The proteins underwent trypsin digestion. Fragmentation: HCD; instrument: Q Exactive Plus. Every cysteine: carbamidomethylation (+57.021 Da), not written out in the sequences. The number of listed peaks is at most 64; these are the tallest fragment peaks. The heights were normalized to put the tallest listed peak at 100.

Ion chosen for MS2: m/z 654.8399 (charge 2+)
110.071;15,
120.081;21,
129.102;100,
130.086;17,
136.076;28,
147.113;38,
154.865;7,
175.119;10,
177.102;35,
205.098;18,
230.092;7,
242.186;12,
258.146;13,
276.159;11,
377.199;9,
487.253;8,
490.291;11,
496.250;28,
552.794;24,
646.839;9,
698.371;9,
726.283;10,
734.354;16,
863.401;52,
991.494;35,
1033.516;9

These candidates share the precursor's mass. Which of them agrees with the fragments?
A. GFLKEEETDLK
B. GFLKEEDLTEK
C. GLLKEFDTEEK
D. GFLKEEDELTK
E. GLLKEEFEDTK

GFLKEEDLTEK (B). Compare the matched b and y ions: 7 for A, 11 for B, 3 for C, 8 for D and 1 for E.

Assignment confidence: confident, 99%
Fragment assignments: y1 (147.113), y2 (276.159), y3 (377.199), y4 (490.291), y6 (734.354), y7 (863.401), y8 (991.494), y8++ (496.250), y9++ (552.794), b2 (205.098), b9 (1033.516), y1-H2O (129.102), y1-NH3 (130.086), y2-H2O (258.146), y8-H2O++ (487.253), a2 (177.102), internal LK (242.186), imm. F (120.081)